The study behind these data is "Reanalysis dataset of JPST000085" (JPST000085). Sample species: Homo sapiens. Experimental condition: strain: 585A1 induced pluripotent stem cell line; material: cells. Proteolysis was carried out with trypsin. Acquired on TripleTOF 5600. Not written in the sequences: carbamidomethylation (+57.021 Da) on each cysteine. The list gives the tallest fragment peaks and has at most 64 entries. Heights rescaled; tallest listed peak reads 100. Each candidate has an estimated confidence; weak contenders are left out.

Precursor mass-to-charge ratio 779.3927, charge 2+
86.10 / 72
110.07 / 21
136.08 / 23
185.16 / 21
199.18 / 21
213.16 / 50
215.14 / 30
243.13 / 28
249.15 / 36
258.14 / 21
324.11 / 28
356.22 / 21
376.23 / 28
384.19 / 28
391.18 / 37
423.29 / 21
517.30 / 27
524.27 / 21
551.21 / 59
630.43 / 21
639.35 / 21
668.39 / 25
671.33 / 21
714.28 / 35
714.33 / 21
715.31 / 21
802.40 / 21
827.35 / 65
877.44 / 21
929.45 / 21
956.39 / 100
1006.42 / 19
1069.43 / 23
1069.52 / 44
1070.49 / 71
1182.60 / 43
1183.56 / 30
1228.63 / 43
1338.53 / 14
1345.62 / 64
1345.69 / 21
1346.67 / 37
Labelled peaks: 391.18 -> y3, 551.21 -> y4, 714.28 -> y5, 827.35 -> y6, 956.39 -> y7, 1345.62 -> y10, 213.16 -> b2, 376.23 -> b3, 185.16 -> a2, 356.22 -> internal LLE, 86.10 -> imm. L/I, 136.08 -> imm. Y
Putative peptide: VLYLLELYCEDK
Probability correct: 0.99
Molecular formula: C72H112N14O22S
Precursor error: -5.6 ppm
Share of listed intensity explained: 41%
Bonds covered: 7 of 11
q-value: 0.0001
Taxon: Homo sapiens
Precursor neutral mass: 1556.771 Da
Order not shown by the fragments: V1-L2, E10-K12